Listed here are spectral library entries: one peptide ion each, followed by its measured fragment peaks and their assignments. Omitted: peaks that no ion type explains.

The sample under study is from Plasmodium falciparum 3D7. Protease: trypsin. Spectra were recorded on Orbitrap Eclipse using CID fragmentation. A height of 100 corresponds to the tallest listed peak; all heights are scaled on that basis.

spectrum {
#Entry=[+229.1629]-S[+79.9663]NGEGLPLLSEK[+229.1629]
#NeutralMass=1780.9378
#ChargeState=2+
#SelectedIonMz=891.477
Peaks
376.275; 18% = y1
397.168; 3% = b1
413.234; 4% = b2-H3PO4
505.319; 8% = y2
574.340; 3% = y3-H2O
592.350; 24% = y3
599.299; 14% = b4-H3PO4
656.321; 5% = b5-H3PO4
687.424; 3% = y4-H2O
697.275; 19% = b4
705.434; 16% = y4
754.298; 9% = b5
769.405; 28% = b6-H3PO4
818.516; 2% = y5
867.382; 47% = b6
882.466; 13% = prec-H2O++
897.561; 8% = y6-H2O
915.571; 100% = y6
979.542; 6% = b8-H3PO4
1028.656; 10% = y7
1067.669; 3% = y8-H2O
1077.519; 7% = b8
1085.678; 43% = y8
1092.624; 10% = b9-H3PO4
1179.654; 3% = b10-H3PO4
1190.601; 10% = b9
1214.719; 6% = y9
1259.627; 3% = b10-H2O
1271.743; 10% = y10
1308.700; 12% = b11-H3PO4
1385.786; 18% = y11
1388.665; 3% = b11-H2O
1406.677; 5% = b11
}
Certainty: very high, 99%

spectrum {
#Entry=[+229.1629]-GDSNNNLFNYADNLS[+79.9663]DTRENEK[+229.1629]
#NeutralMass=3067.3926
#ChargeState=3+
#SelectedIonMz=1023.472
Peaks
376.276; 8% = y1
402.219; 17% = b2
494.275; 5% = y6-H2O++
503.280; 100% = y6++
560.793; 9% = y7++
595.304; 4% = y8-H3PO4++
619.362; 9% = y3
651.847; 5% = y9-H3PO4++
708.868; 99% = y10-H3PO4++
717.337; 6% = b5
748.404; 10% = y4
757.859; 13% = y10++
766.383; 4% = y11-H3PO4++
801.901; 4% = y12-H3PO4++
831.380; 9% = b6
883.430; 6% = y13-H3PO4++
883.933; 7% = y13-H3PO4++ isotope
940.453; 7% = y14-H3PO4++
944.464; 13% = b7
1005.553; 6% = y6
1091.534; 12% = b8
1189.596; 6% = y8-H3PO4
1205.576; 10% = b9
1285.108; 15% = y20-H3PO4++
1285.613; 36% = y20-H3PO4++ isotope
1368.638; 6% = b10
1416.729; 6% = y10-H3PO4
1439.677; 7% = b11
1536.689; 4% = b12-H2O
1537.683; 11% = b12-NH3
1554.704; 62% = b12
1965.880; 21% = b16-H3PO4
1966.882; 28% = b16-H3PO4 isotope
}
Certainty: very high, 98%

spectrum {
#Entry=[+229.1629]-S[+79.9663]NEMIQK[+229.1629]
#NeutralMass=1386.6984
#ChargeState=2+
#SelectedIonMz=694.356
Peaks
230.170; 41% = intact tag
376.276; 48% = y1
397.168; 23% = b1
413.235; 12% = b2-H3PO4
486.325; 7% = y2-H2O
487.308; 10% = y2-NH3
504.334; 64% = y2
542.277; 34% = b3-H3PO4
617.419; 44% = y3
685.352; 100% = prec-H2O++
685.843; 44% = prec-NH3++
748.459; 56% = y4
771.295; 22% = b4
786.402; 22% = b5-H3PO4
859.492; 11% = y5-H2O
877.502; 19% = y5
884.378; 33% = b5
914.460; 26% = b6-H3PO4
991.544; 62% = y6
1012.438; 26% = b6
}
Certainty: very high, 99%

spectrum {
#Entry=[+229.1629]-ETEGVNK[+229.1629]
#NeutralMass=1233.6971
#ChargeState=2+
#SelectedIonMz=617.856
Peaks
230.170; 42% = intact tag
331.218; 21% = a1
359.213; 53% = b1
376.276; 27% = y1
432.266; 6% = a2
442.251; 3% = b2-H2O
460.261; 22% = b2
473.292; 9% = y2-NH3
490.319; 54% = y2
561.308; 10% = a3
589.303; 78% = b3
589.388; 11% = y3
608.851; 97% = prec-H2O++
609.343; 61% = prec-NH3++
646.326; 21% = b4
646.409; 100% = y4
717.399; 14% = a5
745.394; 45% = b5
757.441; 8% = y5-H2O
775.452; 30% = y5
858.489; 5% = y6-H2O
859.436; 30% = b6
876.499; 98% = y6
}
Certainty: very high, 99%